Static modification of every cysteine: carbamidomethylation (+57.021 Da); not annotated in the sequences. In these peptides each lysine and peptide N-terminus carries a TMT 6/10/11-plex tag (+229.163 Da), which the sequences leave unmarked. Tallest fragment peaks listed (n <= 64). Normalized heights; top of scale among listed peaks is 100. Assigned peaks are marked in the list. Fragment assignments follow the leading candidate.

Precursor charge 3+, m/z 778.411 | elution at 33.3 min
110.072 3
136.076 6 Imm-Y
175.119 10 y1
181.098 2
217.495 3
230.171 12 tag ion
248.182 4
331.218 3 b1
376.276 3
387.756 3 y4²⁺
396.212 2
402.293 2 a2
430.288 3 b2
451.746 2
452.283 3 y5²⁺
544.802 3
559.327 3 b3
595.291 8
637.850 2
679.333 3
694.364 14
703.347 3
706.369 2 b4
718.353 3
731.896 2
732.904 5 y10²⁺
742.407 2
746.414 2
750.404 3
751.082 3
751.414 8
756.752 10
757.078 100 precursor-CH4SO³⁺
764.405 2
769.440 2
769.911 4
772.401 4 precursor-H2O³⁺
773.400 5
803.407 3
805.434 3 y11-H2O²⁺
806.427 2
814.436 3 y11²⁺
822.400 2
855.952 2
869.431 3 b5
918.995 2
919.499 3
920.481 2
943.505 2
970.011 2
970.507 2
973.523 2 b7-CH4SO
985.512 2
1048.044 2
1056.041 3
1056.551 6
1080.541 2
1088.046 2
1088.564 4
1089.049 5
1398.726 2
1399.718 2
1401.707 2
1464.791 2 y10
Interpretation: TVEM[Oxidation]YPAYTEEELKR
How sure: 0.99
Modified residues: oxidation on M4; Molecular formula: C98[13C]8H167N21[15N]2O33S; Calculated monoisotopic mass: 2332.2026 Da; Matched intensity: 53%; Bond coverage: 8 of 14; From protein: Nucleobindin-1 (Nucb1, Q63083); Residues: 334-348; Measured neutral mass: 2332.211 Da; Residues whose order the peaks leave open: P6-E10, E12-K14

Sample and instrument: This sample is of Rattus norvegicus origin. Recorded for this sample: material: adenohypophysis; multiplexed conditions: negative control and GnRH (gonadorelin) treated. Proteins were cut into peptides with trypsin. Mass spectrometer: Q Exactive HF. Fragmentation method: HCD.